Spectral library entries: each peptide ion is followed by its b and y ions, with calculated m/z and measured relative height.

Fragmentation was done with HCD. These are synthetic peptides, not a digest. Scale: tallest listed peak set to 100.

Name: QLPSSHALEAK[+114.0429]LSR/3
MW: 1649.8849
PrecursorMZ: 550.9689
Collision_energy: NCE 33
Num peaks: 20
175.119 6 y1
242.150 8 b2
262.151 7 y2
309.190 2 y4^2
344.709 3 y5^2
375.235 12 y3
409.230 1 y6^2
569.820 11 y9^2
613.336 11 y10^2
617.373 9 y4
656.852 13 y11^2
688.410 19 y5
705.378 100 y12^2
761.920 3 y13^2
817.453 29 y6
930.537 26 y7
1001.574 21 y8
1034.526 2 b10
1138.633 2 y9
1312.697 1 y11

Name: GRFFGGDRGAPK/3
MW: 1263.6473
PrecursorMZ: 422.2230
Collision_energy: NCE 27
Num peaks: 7
244.166 5 y2
264.666 3 y5^2
475.733 8 b9^2
511.252 100 b10^2
526.270 3 y10^2
559.778 5 b11^2
737.337 3 b7

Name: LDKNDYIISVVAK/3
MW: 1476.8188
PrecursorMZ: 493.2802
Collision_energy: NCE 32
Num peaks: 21
147.113 19 y1
159.113 10 y3^2
218.150 56 y2
229.118 5 b2
293.645 6 b5^2
308.705 7 y6^2
317.218 46 y3
357.213 18 b3
375.177 5 b6^2
416.287 21 y4
471.256 5 b4
503.319 100 y5
586.283 27 b5
616.403 97 y6
625.361 2 y11^2
682.875 3 y12^2
729.487 16 y7
749.346 52 b6
862.430 17 b7
892.550 1 y8
1121.620 1 y10

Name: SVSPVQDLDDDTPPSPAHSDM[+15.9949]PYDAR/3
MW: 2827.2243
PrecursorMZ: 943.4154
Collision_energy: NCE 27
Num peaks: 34
175.119 3 y1
187.108 37 b2
246.156 58 y2
274.140 21 b3
361.183 2 y3
371.193 6 b4
470.261 6 b5
554.230 5 y9^2
598.320 3 b6
621.299 8 y5
638.275 18 y11^2
681.791 2 y12^2
713.346 3 b7
730.317 6 y13^2
768.334 10 y6
778.844 100 y14^2
826.430 2 b8
829.367 29 y15^2
883.361 3 y7
886.881 10 y16^2
970.393 13 y8
1001.908 29 y18^2
1058.450 19 y19^2
1107.452 8 y9
1115.963 35 y20^2
1171.511 23 b11
1179.993 26 y21^2
1229.527 8 y22^2
1272.559 3 b12
1275.542 8 y11
1278.053 26 y23^2
1321.569 19 y24^2
1459.627 3 y13
1556.680 5 y14

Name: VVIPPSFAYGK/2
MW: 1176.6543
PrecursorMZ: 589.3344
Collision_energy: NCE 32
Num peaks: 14
147.113 3 y1
199.144 84 b2
204.134 3 y2
312.228 5 b3
367.198 4 y3
385.198 11 y7^2
433.724 91 y8^2
438.235 4 y4
490.266 1 y9^2
585.303 4 y5
672.335 6 y6
769.388 37 y7
866.441 100 y8
979.525 11 y9

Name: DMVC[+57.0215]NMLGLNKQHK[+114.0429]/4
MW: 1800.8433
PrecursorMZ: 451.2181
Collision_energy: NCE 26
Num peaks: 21
131.081 4 y1^2
247.075 33 b2
261.156 31 y1
346.143 11 b3
384.709 11 y5^2
398.215 7 y2
432.900 8 y10^3
441.251 24 y6^2
469.762 100 y7^2
486.243 22 y11^3
519.266 37 y12^3
526.304 64 y8^2
562.946 12 y13^3
591.824 26 y9^2
620.217 16 b5
648.846 45 y10^2
654.368 15 y4
728.861 45 y11^2
751.257 11 b6
768.411 11 y5
938.517 9 y7

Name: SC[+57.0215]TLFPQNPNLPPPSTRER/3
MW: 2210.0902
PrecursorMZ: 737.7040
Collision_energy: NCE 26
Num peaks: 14
175.119 2 y1
248.070 10 b2
349.118 9 b3
421.728 1 y7^2
462.202 6 b4
470.254 5 y8^2
609.270 5 b5
632.344 5 y11^2
689.365 3 y12^2
753.395 2 y13^2
801.921 100 y14^2
875.455 44 y15^2
931.997 16 y16^2
982.521 30 y17^2

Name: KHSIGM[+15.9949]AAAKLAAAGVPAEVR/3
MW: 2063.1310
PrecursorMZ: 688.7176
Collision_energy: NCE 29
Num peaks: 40
175.119 11 y1
266.161 24 b2
274.187 28 y2
286.164 8 y5^2
353.193 6 b3
371.189 5 b7^2
403.230 2 y3
406.708 5 b8^2
442.226 6 b9^2
466.277 9 b4
474.267 5 y4
506.274 17 b10^2
523.299 2 b5
562.816 30 b11^2
571.320 100 y5
591.354 7 y12^2
598.334 36 b12^2
626.872 3 y13^2
633.853 27 b13^2
669.372 26 b14^2
670.388 17 y6
697.882 14 b15^2
727.410 85 y7
741.371 5 b7
747.417 24 b16^2
798.447 67 y8
799.938 9 y17^2
812.408 11 b8
856.480 7 y18^2
869.484 76 y9
883.445 30 b9
895.983 4 b19^2
899.996 35 y19^2
940.521 75 y10
968.525 10 y20^2
1011.540 7 b10
1053.605 28 y11
1181.700 3 y12
1195.662 1 b12
1252.737 2 y13

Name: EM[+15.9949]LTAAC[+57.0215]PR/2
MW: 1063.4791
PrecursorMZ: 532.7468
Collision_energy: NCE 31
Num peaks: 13
175.119 3 y1
272.172 17 y2
277.085 27 b2
338.166 2 y6^2
390.169 5 b3
394.708 1 y7^2
432.202 22 y3
468.225 1 y8^2
491.217 1 b4
503.239 54 y4
574.277 80 y5
675.324 100 y6
788.408 79 y7

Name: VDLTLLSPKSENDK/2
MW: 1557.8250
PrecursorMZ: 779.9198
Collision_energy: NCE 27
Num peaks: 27
147.113 9 y1
215.103 8 b2
262.140 7 y2
328.187 13 b3
376.183 8 y3
429.234 23 b4
505.225 1 y4
509.264 3 y9^2
542.318 26 b5
565.806 12 y10^2
592.257 10 y5
616.330 28 y11^2
655.403 12 b6
672.872 53 y12^2
720.352 2 y6
730.386 16 y13^2
742.435 5 b7
817.405 70 y7
904.437 100 y8
1017.521 72 y9
1054.614 1 b10
1130.605 29 y10
1183.657 5 b11
1231.653 15 y11
1297.700 1 b12
1344.737 3 y12
1412.727 9 b13

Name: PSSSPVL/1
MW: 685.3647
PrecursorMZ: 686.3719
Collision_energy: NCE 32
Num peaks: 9
185.092 20 b2
231.170 9 y2
272.124 16 b3
328.223 100 y3
359.156 41 b4
415.255 18 y4
456.209 22 b5
555.277 23 b6
589.319 3 y6

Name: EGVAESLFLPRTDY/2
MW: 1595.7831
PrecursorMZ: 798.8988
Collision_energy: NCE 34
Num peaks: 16
182.081 2 y1
187.071 49 b2
286.140 34 b3
297.108 1 y2
357.177 11 b4
486.219 3 b5
554.257 7 y4
573.251 2 b6
651.310 100 y5
686.336 2 b7
764.394 42 y6
911.462 67 y7
1024.546 25 y8
1111.578 56 y9
1240.621 26 y10
1311.658 28 y11

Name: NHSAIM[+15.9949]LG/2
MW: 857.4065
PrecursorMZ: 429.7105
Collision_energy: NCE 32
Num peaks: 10
189.123 21 y2
252.109 22 b2
262.135 2 b5^2
335.652 6 b6^2
336.159 4 y3
339.141 11 b3
410.178 40 b4
523.262 100 b5
607.312 1 y6
670.298 25 b6